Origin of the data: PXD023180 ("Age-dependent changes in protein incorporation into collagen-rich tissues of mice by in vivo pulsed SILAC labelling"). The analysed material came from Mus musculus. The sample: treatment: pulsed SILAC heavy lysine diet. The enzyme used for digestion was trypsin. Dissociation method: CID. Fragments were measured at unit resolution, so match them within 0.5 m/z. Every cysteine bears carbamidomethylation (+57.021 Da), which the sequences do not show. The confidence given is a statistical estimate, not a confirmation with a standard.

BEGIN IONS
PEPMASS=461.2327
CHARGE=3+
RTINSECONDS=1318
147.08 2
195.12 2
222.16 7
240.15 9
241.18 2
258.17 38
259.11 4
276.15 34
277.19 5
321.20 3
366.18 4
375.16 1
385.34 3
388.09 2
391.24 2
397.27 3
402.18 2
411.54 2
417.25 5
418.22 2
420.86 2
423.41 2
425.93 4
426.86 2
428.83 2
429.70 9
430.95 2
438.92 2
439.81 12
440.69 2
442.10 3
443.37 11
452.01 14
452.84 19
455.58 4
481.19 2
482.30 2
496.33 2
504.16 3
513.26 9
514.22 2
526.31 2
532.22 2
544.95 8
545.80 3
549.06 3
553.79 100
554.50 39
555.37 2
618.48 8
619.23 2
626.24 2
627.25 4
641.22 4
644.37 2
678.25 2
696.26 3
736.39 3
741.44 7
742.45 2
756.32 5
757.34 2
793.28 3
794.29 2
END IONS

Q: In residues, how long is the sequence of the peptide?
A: Residue count: 11.

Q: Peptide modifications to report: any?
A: The answer is no.

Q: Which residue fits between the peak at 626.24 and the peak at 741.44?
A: It works out to 115.20, which fits aspartate (D) (residue mass 115.03).

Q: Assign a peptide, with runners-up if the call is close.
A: {"RNNQIDHIDEK": 0.99}

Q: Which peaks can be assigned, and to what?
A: y2-18 at 258.17, y2 at 276.15, y5^2 at 321.20, b3 at 385.34, b7^2 at 439.81, y4 at 504.16, b4 at 513.26, b4 M+1 at 514.22, b9-18^2 at 544.95, b9^2 at 553.79, b10^2 at 618.48, b5 at 626.24, y5 at 641.22, b6 at 741.44, b6 M+1 at 742.45, y6 at 756.32, y6 M+1 at 757.34

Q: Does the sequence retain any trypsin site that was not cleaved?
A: Number missed: 1, directly after R1.